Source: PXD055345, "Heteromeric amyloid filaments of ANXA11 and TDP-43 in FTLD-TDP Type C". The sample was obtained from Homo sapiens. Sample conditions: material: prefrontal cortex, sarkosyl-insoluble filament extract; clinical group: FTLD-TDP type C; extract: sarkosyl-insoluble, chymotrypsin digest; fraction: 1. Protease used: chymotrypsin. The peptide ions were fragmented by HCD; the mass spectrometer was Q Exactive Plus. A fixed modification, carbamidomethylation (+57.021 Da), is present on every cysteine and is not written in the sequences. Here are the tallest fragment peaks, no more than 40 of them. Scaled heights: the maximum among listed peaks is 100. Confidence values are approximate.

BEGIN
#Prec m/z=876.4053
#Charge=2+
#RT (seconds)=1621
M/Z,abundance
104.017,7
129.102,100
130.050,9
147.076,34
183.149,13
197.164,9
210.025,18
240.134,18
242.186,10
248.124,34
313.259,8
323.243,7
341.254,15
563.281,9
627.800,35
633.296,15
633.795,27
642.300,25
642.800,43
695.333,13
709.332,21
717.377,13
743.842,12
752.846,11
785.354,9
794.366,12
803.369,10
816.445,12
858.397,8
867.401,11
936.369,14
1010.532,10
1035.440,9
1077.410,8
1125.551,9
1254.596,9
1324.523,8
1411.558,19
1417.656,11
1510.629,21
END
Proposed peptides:
  KIVSSSDVGHDEYSTQ	99%
Modifications: none | Calculated mass: 1750.8010 Da | Mass error: -2.8 ppm | Intensity explained: 54% | Cleavages seen: 11 of 15 | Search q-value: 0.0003 | Source protein: Spectrin beta chain, non-erythrocytic 1 (SPTBN1, Q01082) | Protein positions: 765-780 | Termini: one end was not made by the enzyme | Residues the ladder does not order: K1-I2, S5-D7, G9-H10
Ion assignments: 147.08 is y_1 +Q; 248.12 is y_2 +T; 936.37 is y_8; 1035.44 is y_9 +V; 1324.52 is y_12 +SSD; 1411.56 is y_13 +S; 1510.63 is y_14 +V; 242.19 is b_2 +KI; 341.25 is b_3 +V; 717.38 is b_7; 816.45 is b_8 +V; 1010.53 is b_10 +GH; 1125.55 is b_11 +D; 563.28 is b_11²⁺; 1254.60 is b_12 +E; 627.80 is b_12²⁺; 1417.66 is b_13 +Y; 709.33 is b_13²⁺; 752.85 is b_14²⁺ +S; 803.37 is b_15²⁺ +T; 130.05 is y_1-NH3; 323.24 is b_3-H2O; 743.84 is b_14-H2O²⁺; 794.37 is b_15-H2O²⁺; 313.26 is a_3; 867.40 is precursor-H2O²⁺